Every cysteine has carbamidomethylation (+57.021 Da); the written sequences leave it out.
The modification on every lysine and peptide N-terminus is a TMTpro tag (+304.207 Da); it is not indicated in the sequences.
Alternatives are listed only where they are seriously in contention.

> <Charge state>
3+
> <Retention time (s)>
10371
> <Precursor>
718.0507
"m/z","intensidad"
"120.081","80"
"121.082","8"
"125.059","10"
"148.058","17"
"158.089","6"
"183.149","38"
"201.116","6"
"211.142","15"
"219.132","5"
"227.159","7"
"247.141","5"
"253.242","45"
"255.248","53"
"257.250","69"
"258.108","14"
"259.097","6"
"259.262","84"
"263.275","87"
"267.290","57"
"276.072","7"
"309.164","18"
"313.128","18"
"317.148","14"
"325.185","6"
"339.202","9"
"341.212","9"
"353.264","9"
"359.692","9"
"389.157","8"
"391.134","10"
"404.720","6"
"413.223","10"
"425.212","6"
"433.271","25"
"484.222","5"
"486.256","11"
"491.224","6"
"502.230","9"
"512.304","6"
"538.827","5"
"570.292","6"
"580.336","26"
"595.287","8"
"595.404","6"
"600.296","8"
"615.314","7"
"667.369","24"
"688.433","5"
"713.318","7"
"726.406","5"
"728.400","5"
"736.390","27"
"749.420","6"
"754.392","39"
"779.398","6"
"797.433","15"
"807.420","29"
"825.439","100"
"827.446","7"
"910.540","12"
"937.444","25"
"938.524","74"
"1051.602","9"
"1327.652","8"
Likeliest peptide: QFSSALIDCLINPLQE, 99%
Modifications: only the fixed ones
Error: +4.5 ppm
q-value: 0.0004
Species: Cricetulus griseus
Measured neutral mass: 2151.130 Da
Residues whose order the peaks leave open: D8-I11, P13-Q15
Identified fragments: 120.081: immonium F, 148.058: y1, 258.108: y2-H2O, 325.185: internal-INP, 339.202: internal-PLQ, 433.271: b1, 486.256: y4, 502.230: internal-LIDC, 580.336: b2, 600.296: y5, 667.369: b3, 726.406: a4, 736.390: b4-H2O, 754.392: b4, 807.420: b5-H2O, 825.439: b5, 938.524: b6, 1051.602: b7

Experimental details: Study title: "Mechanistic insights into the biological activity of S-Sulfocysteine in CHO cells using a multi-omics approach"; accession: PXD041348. The specimen is from Cricetulus griseus. Sample details: run type: fraction series; strain: CHO-K1 GS; material: cells; extract: tryptic peptides, high pH reversed-phase fraction; fraction: fraction 3. Protease for the digest: trypsin. MS used: timsTOF Pro.